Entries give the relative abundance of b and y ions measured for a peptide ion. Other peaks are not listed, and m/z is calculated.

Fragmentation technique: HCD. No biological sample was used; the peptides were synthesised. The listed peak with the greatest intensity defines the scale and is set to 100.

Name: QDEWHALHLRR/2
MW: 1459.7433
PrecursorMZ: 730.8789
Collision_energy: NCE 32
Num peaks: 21
175.119 59 y1
244.093 8 b2
331.220 3 y2
373.135 12 b3
444.304 4 y3
451.775 11 y7++
544.815 31 y8++
559.215 2 b4
581.363 5 y4
609.336 100 y9++
643.823 7 b10++
666.850 7 y10++
694.447 5 y5
696.274 4 b5
765.484 9 y6
767.311 6 b6
880.395 5 b7
902.543 3 y7
1017.454 2 b8
1130.538 3 b9
1286.639 9 b10

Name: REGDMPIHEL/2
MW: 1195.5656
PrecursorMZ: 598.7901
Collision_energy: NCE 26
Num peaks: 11
261.145 2 y2
343.650 3 b6++
398.203 31 y3
458.199 24 b4
468.721 86 b8++
533.243 100 b9++
589.240 15 b5
608.340 5 y5
739.381 12 y6
799.377 82 b7
936.436 13 b8

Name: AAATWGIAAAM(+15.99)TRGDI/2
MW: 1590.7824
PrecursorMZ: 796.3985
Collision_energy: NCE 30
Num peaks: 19
143.081 12 b2
214.119 20 b3
315.166 25 b4
460.251 4 y4
501.246 5 b5
558.267 9 b6
561.299 11 y5
639.319 7 y12++
671.351 7 b7
708.334 13 y6
742.388 5 b8
779.372 35 y7
813.425 2 b9
850.409 52 y8
921.446 100 y9
1034.530 23 y10
1091.551 84 y11
1277.631 27 y12
1378.678 5 y13

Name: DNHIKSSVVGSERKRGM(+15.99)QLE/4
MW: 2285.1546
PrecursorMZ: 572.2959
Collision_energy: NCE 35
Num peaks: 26
148.060 51 y1
230.077 10 b2
261.145 5 y2
348.177 7 b6++
367.136 53 b3
391.693 9 b7++
441.227 8 b8++
469.245 11 y12+++
480.220 27 b4
517.282 6 y8++
531.279 9 y14+++
560.290 6 y15+++
584.315 5 b16+++
602.988 5 y16+++
608.315 11 b5
625.320 9 y10++
653.830 90 y11++
676.013 11 b18+++
686.369 17 y18+++
695.347 13 b6
703.364 100 y12++
752.899 20 y13++
796.415 15 y14++
839.931 17 y15++
881.448 7 b8
903.978 7 y16++